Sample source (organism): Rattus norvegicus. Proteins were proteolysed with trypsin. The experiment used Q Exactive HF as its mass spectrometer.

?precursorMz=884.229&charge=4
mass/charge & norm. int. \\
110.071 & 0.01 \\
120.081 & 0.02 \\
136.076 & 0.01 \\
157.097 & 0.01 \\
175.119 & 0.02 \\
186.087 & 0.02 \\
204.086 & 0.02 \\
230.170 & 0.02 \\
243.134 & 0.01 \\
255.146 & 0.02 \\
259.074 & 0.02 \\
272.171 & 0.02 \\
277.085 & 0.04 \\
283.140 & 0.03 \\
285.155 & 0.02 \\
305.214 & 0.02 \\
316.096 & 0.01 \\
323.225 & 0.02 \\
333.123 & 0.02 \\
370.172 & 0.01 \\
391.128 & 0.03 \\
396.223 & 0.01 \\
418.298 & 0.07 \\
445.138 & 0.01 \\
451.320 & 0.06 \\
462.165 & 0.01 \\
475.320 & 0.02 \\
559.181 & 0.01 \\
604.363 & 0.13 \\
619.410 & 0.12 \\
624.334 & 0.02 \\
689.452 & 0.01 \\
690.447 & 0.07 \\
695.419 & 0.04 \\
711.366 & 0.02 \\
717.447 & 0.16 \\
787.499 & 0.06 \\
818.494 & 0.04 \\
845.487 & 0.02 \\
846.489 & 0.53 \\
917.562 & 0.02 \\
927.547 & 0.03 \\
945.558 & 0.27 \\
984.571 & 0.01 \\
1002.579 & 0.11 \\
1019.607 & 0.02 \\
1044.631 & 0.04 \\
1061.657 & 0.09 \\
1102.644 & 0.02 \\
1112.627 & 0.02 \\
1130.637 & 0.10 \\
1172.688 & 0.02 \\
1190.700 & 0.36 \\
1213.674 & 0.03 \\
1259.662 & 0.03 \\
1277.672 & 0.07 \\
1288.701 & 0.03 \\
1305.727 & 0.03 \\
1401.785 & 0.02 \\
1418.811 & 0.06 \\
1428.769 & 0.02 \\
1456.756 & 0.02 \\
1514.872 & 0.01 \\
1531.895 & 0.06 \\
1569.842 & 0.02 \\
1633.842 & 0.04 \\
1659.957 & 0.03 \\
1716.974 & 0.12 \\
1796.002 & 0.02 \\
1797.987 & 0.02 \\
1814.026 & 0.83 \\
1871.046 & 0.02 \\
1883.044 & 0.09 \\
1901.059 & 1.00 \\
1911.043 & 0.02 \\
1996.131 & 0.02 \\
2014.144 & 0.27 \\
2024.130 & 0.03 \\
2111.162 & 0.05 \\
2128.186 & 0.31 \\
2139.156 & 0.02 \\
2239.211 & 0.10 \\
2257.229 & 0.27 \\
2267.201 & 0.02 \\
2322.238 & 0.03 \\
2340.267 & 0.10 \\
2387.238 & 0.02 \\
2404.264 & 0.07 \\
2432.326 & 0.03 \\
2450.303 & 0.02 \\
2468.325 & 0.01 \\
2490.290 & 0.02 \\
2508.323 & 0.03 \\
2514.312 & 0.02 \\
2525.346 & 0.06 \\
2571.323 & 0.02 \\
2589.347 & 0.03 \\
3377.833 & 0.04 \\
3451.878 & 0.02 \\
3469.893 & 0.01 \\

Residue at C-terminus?
R, that is, arginine.

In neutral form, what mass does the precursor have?
3532.887 Da, which is the difference m/z − 1.00728 multiplied by 4.

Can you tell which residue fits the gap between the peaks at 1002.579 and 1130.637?
The residue matching the gap of 128.058 is glutamine (Q), residue mass 128.059.

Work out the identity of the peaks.
m/z 157.097: internal-VG
m/z 175.119: y1
m/z 186.087: internal-GQ
m/z 243.134: internal-EL
m/z 255.146: y2-17
m/z 259.074: internal-M[Oxidation]E-18
m/z 272.171: y2
m/z 277.085: internal-M[Oxidation]E
m/z 283.140: internal-PGQ
m/z 285.155: internal-VGQ
m/z 305.214: cleaved tag
m/z 333.123: internal-GQM[Oxidation]
m/z 370.172: internal-SPGQ
m/z 391.128: internal-M[Oxidation]EN
m/z 396.223: internal-PGQI
m/z 418.298: b1
m/z 462.165: internal-GQM[Oxidation]E
m/z 475.320: b2
m/z 604.363: b3
m/z 624.334: internal-PGQIID
m/z 689.452: a4
m/z 695.419: y6
m/z 717.447: b4
m/z 818.494: a5
m/z 846.489: b5
m/z 917.562: a6
m/z 927.547: b6-18
m/z 945.558: b6
m/z 984.571: b7-18
m/z 1002.579: b7
m/z 1044.631: y9-17
m/z 1061.657: y9
m/z 1102.644: a8
m/z 1112.627: b8-18
m/z 1130.637: b8
m/z 1172.688: y10-18
m/z 1190.700: y10
m/z 1213.674: b9-64
m/z 1259.662: b9-18
m/z 1277.672: b9
m/z 1288.701: y11-17
m/z 1305.727: y11
m/z 1401.785: y12-17
m/z 1418.811: y12
m/z 1456.756: y26-18^2
m/z 1514.872: y13-17
m/z 1531.895: y13
m/z 1569.842: b12-64
m/z 1633.842: b12
m/z 1659.957: y14
m/z 1716.974: y15
m/z 1796.002: y16-18
m/z 1814.026: y16
m/z 1883.044: y17-18
m/z 1901.059: y17
m/z 1996.131: y18-18
m/z 2014.144: y18
m/z 2111.162: y19-17
m/z 2128.186: y19
m/z 2239.211: y20-18
m/z 2257.229: y20
m/z 2340.267: y21-64
m/z 2387.238: y21-17
m/z 2404.264: y21
m/z 2468.325: y22-64
m/z 2514.312: y22-18
m/z 2525.346: y23-64
m/z 2571.323: y23-18
m/z 2589.347: y23

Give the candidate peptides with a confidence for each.
#1 [TMTpro]-IGELEVGQM[Oxidation]ENISPGQIIDEPIRPVNIPR, almost certain

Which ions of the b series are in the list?
b1, b2, b3, b4, b5, b6, b7, b8, b9 and b12.